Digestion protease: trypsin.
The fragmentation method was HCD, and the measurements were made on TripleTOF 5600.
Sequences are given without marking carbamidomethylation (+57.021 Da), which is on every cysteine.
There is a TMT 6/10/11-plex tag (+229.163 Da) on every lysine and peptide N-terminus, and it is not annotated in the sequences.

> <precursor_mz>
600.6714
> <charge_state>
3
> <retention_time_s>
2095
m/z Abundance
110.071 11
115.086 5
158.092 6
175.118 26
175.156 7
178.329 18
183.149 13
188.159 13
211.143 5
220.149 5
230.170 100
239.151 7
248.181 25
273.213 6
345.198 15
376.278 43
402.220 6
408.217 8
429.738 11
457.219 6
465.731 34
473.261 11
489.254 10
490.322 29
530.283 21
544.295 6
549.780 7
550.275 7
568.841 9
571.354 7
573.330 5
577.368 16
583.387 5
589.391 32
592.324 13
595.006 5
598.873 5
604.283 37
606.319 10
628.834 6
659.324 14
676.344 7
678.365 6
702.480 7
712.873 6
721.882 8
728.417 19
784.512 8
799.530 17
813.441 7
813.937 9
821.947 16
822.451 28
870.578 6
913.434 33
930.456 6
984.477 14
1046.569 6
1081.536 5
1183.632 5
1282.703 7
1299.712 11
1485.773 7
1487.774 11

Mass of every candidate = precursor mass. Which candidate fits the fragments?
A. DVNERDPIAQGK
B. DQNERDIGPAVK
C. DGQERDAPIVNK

DGQERDAPIVNK, choice C.

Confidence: confident, 99%
Labelled peaks: tag ion (230.170); b(1) (345.198); y(1) (376.278); b(2) (402.220); b(5)^2+ (408.217); b(6)-17^2+ (457.219); b(6)^2+ (465.731); y(2) (490.322); b(3) (530.283); b(8)^2+ (549.780); y(8)^2+ (571.354); y(3) (589.391); precursor-17^3+ (595.006); b(9)^2+ (606.319); b(4) (659.324); y(4) (702.480); b(11)^2+ (712.873); y(11)^2+ (728.417); y(5) (799.530); y(6) (870.578); b(6)-17 (913.434); b(6) (930.456); b(7)-17 (984.477); b(8)-17 (1081.536)